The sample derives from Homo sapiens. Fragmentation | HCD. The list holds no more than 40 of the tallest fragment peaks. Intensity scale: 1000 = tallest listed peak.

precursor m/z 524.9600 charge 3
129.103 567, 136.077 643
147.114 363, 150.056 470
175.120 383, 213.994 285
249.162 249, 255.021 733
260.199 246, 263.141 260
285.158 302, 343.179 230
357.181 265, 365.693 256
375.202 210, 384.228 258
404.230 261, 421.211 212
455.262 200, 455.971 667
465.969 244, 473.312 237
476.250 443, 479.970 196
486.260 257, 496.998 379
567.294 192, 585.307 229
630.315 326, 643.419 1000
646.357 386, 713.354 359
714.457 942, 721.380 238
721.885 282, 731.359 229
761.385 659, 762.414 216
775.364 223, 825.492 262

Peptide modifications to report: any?
No modifications to list.

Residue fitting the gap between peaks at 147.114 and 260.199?
Between the peaks lies a gap of 113.085, matching leucine or isoleucine (L/I), for which the residue mass is 113.084.

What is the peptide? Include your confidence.
1) KEDLSGTQAGLNVIK 99%

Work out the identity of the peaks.
147.114 [y1]; 260.199 [y2]; 473.312 [y4]; 643.419 [y6]; 714.457 [y7]; 486.260 [b4]; 630.315 [b6]; 731.359 [b7]; 129.103 [y1-H2O]; 825.492 [y8-NH3]; 713.354 [b7-H2O]; 357.181 [b7-H2O++]; 421.211 [b8-H2O++]; 285.158 [internal GLN]; 384.228 [internal GLNV]